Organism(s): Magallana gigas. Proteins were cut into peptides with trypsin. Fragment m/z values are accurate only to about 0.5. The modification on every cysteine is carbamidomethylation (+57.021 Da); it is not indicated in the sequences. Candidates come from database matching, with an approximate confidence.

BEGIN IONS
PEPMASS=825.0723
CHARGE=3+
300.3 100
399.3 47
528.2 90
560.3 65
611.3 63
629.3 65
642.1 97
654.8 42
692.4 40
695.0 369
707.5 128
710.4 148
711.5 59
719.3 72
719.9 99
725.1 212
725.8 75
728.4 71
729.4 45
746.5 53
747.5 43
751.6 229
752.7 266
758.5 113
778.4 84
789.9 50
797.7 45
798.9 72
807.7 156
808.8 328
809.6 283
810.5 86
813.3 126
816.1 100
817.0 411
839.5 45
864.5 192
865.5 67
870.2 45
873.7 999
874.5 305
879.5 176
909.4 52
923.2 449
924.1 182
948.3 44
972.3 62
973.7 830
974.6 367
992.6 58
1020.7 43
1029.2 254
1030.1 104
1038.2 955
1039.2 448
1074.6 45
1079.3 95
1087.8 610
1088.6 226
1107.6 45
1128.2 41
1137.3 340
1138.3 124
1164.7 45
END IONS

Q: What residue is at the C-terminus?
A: R, that is, arginine.

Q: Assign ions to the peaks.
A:
y11(2+): 695.0
y12(2+) +L: 751.6
y13(2+) +D: 808.8
y14(2+) +E: 873.7
y15(2+) +V: 923.2
y16(2+) +T: 973.7
y17(2+) +E: 1038.2
y18(2+) +V: 1087.8
y19(2+) +V: 1137.3
y19(3+): 758.5
b3 +AEV: 300.3
b4 +V: 399.3
b5 +E: 528.2
b6 +T: 629.3
b7 +V: 728.4
b9 +ED: 972.3
b14(2+): 778.4
b18(2+): 1020.7
y14-H2O(2+): 864.5
y17-H2O(2+): 1029.2
b6-H2O: 611.3
b7-H2O: 710.4
b8-H2O: 839.5
b7-H2O 13C: 711.5

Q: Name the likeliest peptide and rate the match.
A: AEVVETVEDLPEDEEIIEMKR
Estimated probability: 99%

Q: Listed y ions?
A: y11, y12, y13, y14, y15, y16, y17, y18 and y19.

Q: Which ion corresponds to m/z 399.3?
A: The peak at m/z 399.3 belongs to b4, i.e. the first 4 residues (AEVV), charge 1+.

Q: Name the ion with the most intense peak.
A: m/z 873.7 is due to y14(2+), that is, the last 14 residues (EDLPEDEEIIEMKR), charge 2+.

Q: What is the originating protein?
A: Serine/threonine-protein kinase 10 (CGI_10009786, K1PC81), residues 314 to 334; the same sequence is also encoded elsewhere (other genes: 2).